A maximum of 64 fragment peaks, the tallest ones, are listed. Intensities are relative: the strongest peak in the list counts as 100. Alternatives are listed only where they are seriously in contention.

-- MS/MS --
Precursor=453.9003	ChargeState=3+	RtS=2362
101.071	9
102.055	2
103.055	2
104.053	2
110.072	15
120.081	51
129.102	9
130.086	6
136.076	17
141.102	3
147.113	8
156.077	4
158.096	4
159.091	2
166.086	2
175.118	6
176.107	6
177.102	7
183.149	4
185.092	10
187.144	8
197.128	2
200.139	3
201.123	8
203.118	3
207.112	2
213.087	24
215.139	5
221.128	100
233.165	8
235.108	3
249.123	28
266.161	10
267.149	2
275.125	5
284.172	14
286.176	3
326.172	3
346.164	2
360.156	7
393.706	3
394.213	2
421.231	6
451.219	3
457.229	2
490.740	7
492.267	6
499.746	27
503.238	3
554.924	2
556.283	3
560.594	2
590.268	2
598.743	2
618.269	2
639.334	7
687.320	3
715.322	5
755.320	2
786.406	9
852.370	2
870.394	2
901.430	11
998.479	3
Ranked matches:
* TFLPDFFAHHK: near certain
Molecular formula: C67H90N16O15 | Calculated monoisotopic mass: 1358.6772 Da | Share of listed intensity explained: 73% | Neutral mass: 1358.679 Da | Order not fixed by the main ion series: T1-F2
Peak annotations: {"221.128": "a(2)", "120.081": "imm(F)", "249.123": "b(2)", "499.746": "y(8)(2+)", "213.087": "internal-PD", "110.072": "imm(H)", "284.172": "y(2)", "901.430": "y(7)", "266.161": "y(2)-H2O", "185.092": "internal-PD-CO", "786.406": "y(6)", "129.102": "y(1)-H2O", "147.113": "y(1)", "360.156": "internal-PDF", "639.334": "y(5)", "490.740": "y(8)-H2O(2+)", "421.231": "y(3)", "130.086": "y(1)-NH3", "492.267": "y(4)", "715.322": "internal-PDFFAH", "275.125": "internal-HH", "393.706": "y(6)(2+)", "998.479": "y(8)", "451.219": "y(7)(2+)", "556.283": "y(9)(2+)", "326.172": "internal-LPD", "503.238": "internal-FFAH", "346.164": "internal-AHH"}

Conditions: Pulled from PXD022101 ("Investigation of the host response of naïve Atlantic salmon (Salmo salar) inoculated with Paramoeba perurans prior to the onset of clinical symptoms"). The sample comes from Salmo salar. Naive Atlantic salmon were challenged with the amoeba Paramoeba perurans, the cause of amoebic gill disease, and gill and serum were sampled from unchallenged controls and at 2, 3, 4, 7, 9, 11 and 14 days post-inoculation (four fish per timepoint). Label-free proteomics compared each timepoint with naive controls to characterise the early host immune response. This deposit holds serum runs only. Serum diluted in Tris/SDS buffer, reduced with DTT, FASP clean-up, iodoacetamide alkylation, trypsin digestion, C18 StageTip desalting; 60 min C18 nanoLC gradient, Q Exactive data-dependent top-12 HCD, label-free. Experimental condition: material: blood serum. Digest: trypsin. The measurements used Q Exactive as the mass spectrometer and HCD for fragmentation.